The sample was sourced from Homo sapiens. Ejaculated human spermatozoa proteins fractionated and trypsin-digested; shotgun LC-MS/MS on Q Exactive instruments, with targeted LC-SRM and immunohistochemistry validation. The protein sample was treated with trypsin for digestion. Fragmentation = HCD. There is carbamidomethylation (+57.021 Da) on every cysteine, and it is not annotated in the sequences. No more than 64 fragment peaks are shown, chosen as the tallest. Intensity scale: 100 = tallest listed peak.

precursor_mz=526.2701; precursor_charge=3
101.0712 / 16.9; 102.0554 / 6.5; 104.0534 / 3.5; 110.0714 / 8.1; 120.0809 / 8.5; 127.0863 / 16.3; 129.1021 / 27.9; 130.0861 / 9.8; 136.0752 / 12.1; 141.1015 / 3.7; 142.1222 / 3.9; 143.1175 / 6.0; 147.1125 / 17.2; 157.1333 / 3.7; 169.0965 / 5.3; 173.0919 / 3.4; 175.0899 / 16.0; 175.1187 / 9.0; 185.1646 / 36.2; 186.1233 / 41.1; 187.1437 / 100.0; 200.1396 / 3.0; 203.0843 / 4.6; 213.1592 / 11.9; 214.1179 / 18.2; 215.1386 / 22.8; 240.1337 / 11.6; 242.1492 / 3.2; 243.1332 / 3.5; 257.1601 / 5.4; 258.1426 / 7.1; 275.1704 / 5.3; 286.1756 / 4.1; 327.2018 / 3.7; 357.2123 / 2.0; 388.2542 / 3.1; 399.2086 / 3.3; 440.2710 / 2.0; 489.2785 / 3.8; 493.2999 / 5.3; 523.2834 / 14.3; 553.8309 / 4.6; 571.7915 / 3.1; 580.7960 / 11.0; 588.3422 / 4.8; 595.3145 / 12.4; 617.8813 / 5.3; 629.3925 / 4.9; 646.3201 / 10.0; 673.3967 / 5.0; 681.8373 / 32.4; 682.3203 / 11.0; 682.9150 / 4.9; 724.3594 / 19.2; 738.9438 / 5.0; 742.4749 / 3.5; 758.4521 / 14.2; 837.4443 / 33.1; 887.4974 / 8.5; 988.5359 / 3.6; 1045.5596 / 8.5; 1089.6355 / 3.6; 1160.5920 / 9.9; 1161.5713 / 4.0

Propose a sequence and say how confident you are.
TIAMDGTEGLVRGQ(+0.98)K
Confidence: very high

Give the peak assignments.
102.0554: imm E | 104.0534: imm M | 129.1021: y1-H2O+ | 130.0861: y1-NH3+ | 147.1125: y1+ | 187.1437: a2+ | 215.1386: b2+ | 258.1426: y2-H2O+ | 286.1756: b3+ | 399.2086: b4-H2O+ | 489.2785: y4+ | 523.2834: y10++ | 571.7915: y11-H2O++ | 580.7960: y11++ | 588.3422: y5+ | 646.3201: y12++ | 681.8373: y13++ | 758.4521: y7+ | 887.4974: y8+ | 988.5359: y9+ | 1045.5596: y10+ | 1160.5920: y11+

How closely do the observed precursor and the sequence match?
The calculated m/z is 526.2715, so the error is -2.7 ppm.

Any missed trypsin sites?
The sequence shows 1: after R12.

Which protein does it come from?
ATP synthase F(1) complex subunit beta, mitochondrial (ATP5F1B, P06576), residues 110 to 124.